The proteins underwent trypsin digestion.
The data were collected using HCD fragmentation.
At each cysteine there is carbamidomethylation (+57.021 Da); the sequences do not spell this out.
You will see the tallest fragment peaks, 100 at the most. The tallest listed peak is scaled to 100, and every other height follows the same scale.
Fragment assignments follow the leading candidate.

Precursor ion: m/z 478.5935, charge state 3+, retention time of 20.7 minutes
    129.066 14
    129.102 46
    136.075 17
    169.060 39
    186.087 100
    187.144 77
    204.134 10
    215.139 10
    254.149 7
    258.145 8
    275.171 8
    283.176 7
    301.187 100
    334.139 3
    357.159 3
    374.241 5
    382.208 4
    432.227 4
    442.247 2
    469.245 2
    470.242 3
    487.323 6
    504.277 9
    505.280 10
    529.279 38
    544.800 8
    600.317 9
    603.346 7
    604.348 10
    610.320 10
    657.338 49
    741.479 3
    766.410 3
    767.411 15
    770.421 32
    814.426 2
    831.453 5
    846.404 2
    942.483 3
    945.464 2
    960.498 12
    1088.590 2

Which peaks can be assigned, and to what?
275.171 → y2
374.241 → y3
487.323 → y4
831.453 → y7
960.498 → y8
1088.590 → y9
544.800 → y9++
610.320 → y10++
215.139 → b2
129.102 → y1-H2O
258.145 → y2-NH3
814.426 → y7-NH3
942.483 → y8-H2O
187.144 → a2

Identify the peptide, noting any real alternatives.
TIMKENTELVQK
Assignment confidence: confident